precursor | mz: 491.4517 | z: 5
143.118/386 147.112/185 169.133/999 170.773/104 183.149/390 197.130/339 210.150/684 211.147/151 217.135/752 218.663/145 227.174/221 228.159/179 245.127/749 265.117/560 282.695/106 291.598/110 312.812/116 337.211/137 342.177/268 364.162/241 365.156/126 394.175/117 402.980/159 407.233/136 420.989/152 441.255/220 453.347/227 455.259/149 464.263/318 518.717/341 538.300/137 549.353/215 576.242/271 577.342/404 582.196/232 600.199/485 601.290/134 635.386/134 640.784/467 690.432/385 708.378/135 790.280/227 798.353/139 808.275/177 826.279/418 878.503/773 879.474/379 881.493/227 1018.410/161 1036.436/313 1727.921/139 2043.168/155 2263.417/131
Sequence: AVVHGILMGVPVPFPIPEPDGC(cam)K with an aluminium ion in place of three protons (+23.958 Da) (unlocalised) [40%]
Neutral mass: 2452.222 Da
Ions assigned:
143.12	a_2
147.11	y_1
291.60	y_5-H2O++
364.16	y_3
407.23	b_4
464.26	b_5
518.72	y_9++
538.30	int. PVPFP
549.35	a_6
577.34	b_6
582.20	y_5-H2O
600.20	y_5
640.78	y_11++
690.43	b_7
808.28	y_7-H2O
878.50	b_9
1018.41	y_9-H2O
1036.44	y_9

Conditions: The sample is from Homo sapiens. The sample: material: seminal plasma; clinical group: healthy normozoospermic fertile. Enzyme: trypsin. The mass spectrometer used for acquisition was Q Exactive HF.